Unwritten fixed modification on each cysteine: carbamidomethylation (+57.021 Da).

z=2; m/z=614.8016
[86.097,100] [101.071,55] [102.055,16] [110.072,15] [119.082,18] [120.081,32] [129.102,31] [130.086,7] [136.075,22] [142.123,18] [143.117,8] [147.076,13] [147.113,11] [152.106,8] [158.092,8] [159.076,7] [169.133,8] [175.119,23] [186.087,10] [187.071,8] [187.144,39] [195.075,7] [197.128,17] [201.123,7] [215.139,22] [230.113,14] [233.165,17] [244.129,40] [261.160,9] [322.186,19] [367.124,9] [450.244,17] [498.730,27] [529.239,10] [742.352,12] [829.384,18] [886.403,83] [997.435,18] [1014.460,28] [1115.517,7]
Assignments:
* 86.097 = imm. L/I
* 101.071 = imm. Q
* 102.055 = imm. E
* 120.081 = imm. F
* 136.075 = imm. Y
* 158.092 = y1-NH3
* 175.119 = y1
* 186.087 = int. QG
* 187.144 = a2
* 197.128 = b2-H2O
* 215.139 = b2
* 230.113 = int. TQ
* 322.186 = y2
* 450.244 = y3
* 498.730 = y8-H2O++
* 742.352 = y5
* 829.384 = y6
* 886.403 = y7
* 997.435 = y8-NH3
* 1014.460 = y8
* 1115.517 = y9
Interpretation: LTQGSEYQFR, 0.99
Elemental formula: C54H81N15O18 | Precursor error: +0.2 ppm | Share of listed intensity explained: 70% | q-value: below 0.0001 | Source protein: Titin isoform X1 (ttn.1, A0AC58GHJ4) | Protein positions: 19894-19903 | Residues whose order the peaks leave open: E6-Y7

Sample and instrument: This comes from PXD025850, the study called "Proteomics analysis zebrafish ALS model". The sample analysed here came from Danio rerio. Conditions of this sample: material: whole larvae; time: 6 days post fertilization. Proteins were cut into peptides with trypsin. The measurements were made on Q Exactive.